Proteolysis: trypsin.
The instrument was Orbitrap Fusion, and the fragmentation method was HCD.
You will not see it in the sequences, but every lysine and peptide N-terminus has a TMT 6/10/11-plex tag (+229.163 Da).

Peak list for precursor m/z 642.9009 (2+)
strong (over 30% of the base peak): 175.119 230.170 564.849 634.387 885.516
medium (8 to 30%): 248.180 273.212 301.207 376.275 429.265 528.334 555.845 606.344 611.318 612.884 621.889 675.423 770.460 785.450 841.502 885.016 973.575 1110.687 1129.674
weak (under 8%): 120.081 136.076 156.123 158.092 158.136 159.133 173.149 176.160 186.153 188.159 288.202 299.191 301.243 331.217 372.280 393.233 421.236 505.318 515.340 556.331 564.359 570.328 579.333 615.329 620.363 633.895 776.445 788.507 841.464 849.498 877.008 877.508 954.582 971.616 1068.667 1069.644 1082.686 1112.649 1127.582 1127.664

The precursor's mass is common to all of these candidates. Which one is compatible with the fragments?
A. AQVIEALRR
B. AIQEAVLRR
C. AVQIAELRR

Candidate A: AQVIEALRR. Matched b and y fragment ions: 11 for A, 7 for B and 9 for C.

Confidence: 99%
Assignments:
  175.119 y1
  331.217 y2
  515.340 y4
  301.207 b1
  429.265 b2
  528.334 b3
  770.460 b5
  841.502 b6
  954.582 b7
  1110.687 b8
  555.845 b8++
  158.092 y1-NH3
  273.212 a1
  1082.686 a8
  633.895 precursor-H2O++
  634.387 precursor-NH3++
  230.170 tag ion